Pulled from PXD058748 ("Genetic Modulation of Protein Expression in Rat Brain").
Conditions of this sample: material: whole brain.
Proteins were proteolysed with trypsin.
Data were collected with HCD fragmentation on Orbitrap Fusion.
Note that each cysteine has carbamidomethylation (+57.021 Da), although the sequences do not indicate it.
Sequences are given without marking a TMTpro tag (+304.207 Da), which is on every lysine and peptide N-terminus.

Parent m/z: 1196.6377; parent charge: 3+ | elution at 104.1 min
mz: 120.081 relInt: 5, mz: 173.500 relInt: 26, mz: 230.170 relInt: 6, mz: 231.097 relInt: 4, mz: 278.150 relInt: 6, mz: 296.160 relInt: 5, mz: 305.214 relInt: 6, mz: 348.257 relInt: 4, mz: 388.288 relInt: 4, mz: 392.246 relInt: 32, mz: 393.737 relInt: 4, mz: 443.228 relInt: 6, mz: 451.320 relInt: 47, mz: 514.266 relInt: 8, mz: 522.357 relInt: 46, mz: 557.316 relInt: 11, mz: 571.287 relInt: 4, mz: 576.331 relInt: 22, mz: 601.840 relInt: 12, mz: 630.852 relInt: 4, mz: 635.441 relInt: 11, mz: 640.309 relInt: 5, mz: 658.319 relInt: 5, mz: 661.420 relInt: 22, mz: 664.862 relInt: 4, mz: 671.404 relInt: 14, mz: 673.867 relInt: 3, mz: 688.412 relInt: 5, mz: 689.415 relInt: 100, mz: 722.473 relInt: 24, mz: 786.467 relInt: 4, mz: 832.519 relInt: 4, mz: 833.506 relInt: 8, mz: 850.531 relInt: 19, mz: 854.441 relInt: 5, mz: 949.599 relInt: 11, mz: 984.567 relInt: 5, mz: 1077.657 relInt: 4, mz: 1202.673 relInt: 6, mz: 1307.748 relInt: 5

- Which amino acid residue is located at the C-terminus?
  K, that is, lysine.

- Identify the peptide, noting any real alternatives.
  1) SPSLPPTFAGSLTELEDSFTEQVQSLAK 99%

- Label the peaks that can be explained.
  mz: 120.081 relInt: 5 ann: Imm-F, mz: 173.500 relInt: 26 ann: unassigned, mz: 230.170 relInt: 6 ann: unassigned, mz: 231.097 relInt: 4 ann: internal TE, mz: 278.150 relInt: 6 ann: internal PPT-H2O, mz: 296.160 relInt: 5 ann: internal PPT, mz: 305.214 relInt: 6 ann: cleaved tag, mz: 348.257 relInt: 4 ann: unassigned, mz: 388.288 relInt: 4 ann: unassigned, mz: 392.246 relInt: 32 ann: b1, mz: 393.737 relInt: 4 ann: unassigned, mz: 443.228 relInt: 6 ann: internal PPTF, mz: 451.320 relInt: 47 ann: y1, mz: 514.266 relInt: 8 ann: internal PPTFA, mz: 522.357 relInt: 46 ann: y2, mz: 557.316 relInt: 11 ann: unassigned, mz: 571.287 relInt: 4 ann: internal PPTFAG, mz: 576.331 relInt: 22 ann: b3, mz: 601.840 relInt: 12 ann: unassigned, mz: 630.852 relInt: 4 ann: unassigned, mz: 635.441 relInt: 11 ann: y3, mz: 640.309 relInt: 5 ann: unassigned, mz: 658.319 relInt: 5 ann: unassigned, mz: 661.420 relInt: 22 ann: a4, mz: 664.862 relInt: 4 ann: unassigned, mz: 671.404 relInt: 14 ann: b4-H2O, mz: 673.867 relInt: 3 ann: unassigned, mz: 688.412 relInt: 5 ann: unassigned, mz: 689.415 relInt: 100 ann: b4, mz: 722.473 relInt: 24 ann: y4, mz: 786.467 relInt: 4 ann: b5, mz: 832.519 relInt: 4 ann: y5-H2O, mz: 833.506 relInt: 8 ann: y5-NH3, mz: 850.531 relInt: 19 ann: y5, mz: 854.441 relInt: 5 ann: unassigned, mz: 949.599 relInt: 11 ann: y6, mz: 984.567 relInt: 5 ann: b7, mz: 1077.657 relInt: 4 ann: y7, mz: 1202.673 relInt: 6 ann: b9, mz: 1307.748 relInt: 5 ann: y9

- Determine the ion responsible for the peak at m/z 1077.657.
  The identity of the m/z 1077.657 peak is y7: the last 7 residues (QVQSLAK), charge 1+.

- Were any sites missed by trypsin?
  No site was missed.

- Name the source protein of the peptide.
  IQ motif and SEC7 domain-containing protein 3 (Iqsec3, Q76M68), residues 380 to 407.